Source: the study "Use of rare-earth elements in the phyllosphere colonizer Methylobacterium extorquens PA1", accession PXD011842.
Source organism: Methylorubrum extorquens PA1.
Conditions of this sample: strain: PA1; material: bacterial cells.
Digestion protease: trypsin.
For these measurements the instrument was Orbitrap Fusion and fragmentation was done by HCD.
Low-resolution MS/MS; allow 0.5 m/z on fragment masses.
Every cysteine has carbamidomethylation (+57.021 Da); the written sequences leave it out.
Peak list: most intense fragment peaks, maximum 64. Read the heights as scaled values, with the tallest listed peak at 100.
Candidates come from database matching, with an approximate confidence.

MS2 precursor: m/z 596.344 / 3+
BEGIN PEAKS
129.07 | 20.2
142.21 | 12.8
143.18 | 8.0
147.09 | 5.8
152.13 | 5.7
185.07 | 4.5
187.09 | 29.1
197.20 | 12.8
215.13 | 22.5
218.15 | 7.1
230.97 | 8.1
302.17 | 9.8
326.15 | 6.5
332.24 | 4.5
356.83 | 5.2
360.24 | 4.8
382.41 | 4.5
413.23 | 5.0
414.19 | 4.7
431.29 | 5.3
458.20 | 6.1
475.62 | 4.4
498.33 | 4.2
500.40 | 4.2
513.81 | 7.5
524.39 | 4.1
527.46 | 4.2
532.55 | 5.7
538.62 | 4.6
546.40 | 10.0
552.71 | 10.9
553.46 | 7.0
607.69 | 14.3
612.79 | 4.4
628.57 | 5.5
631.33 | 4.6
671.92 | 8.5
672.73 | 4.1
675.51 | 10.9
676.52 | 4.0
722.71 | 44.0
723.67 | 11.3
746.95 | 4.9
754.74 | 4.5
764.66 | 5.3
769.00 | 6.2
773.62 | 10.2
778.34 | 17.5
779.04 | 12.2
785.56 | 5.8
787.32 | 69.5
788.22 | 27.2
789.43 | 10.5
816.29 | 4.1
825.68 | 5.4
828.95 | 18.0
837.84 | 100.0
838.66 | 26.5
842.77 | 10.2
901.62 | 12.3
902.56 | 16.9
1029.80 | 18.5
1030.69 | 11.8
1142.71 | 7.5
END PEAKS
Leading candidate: ITETEALKLIEQSLAK (prob. 0.99)
Molecular formula: C79H139N19O27
Calculated monoisotopic mass: 1786.0088 Da
Bonds covered: 13 of 15
Protein's organism: Methylorubrum extorquens
Assignments:
BEGIN PEAKS
129.07 | 20.2 y1-H2O
142.21 | 12.8 none
143.18 | 8.0 none
147.09 | 5.8 y1
152.13 | 5.7 none
185.07 | 4.5 none
187.09 | 29.1 a2
197.20 | 12.8 b2-H2O
215.13 | 22.5 b2
218.15 | 7.1 y2
230.97 | 8.1 none
302.17 | 9.8 none
326.15 | 6.5 b3-H2O
332.24 | 4.5 none
356.83 | 5.2 none
360.24 | 4.8 none
382.41 | 4.5 none
413.23 | 5.0 none
414.19 | 4.7 none
431.29 | 5.3 none
458.20 | 6.1 none
475.62 | 4.4 none
498.33 | 4.2 none
500.40 | 4.2 b9^2
513.81 | 7.5 none
524.39 | 4.1 none
527.46 | 4.2 none
532.55 | 5.7 none
538.62 | 4.6 none
546.40 | 10.0 y5
552.71 | 10.9 none
553.46 | 7.0 none
607.69 | 14.3 y11^2
612.79 | 4.4 none
628.57 | 5.5 none
631.33 | 4.6 none
671.92 | 8.5 y12^2
672.73 | 4.1 none
675.51 | 10.9 y6
676.52 | 4.0 y6+i
722.71 | 44.0 y13^2
723.67 | 11.3 none
746.95 | 4.9 none
754.74 | 4.5 none
764.66 | 5.3 none
769.00 | 6.2 none
773.62 | 10.2 none
778.34 | 17.5 none
779.04 | 12.2 none
785.56 | 5.8 b14^2
787.32 | 69.5 y14^2
788.22 | 27.2 none
789.43 | 10.5 none
816.29 | 4.1 none
825.68 | 5.4 none
828.95 | 18.0 none
837.84 | 100.0 y15^2
838.66 | 26.5 none
842.77 | 10.2 none
901.62 | 12.3 y8
902.56 | 16.9 none
1029.80 | 18.5 y9
1030.69 | 11.8 y9+i
1142.71 | 7.5 y10
END PEAKS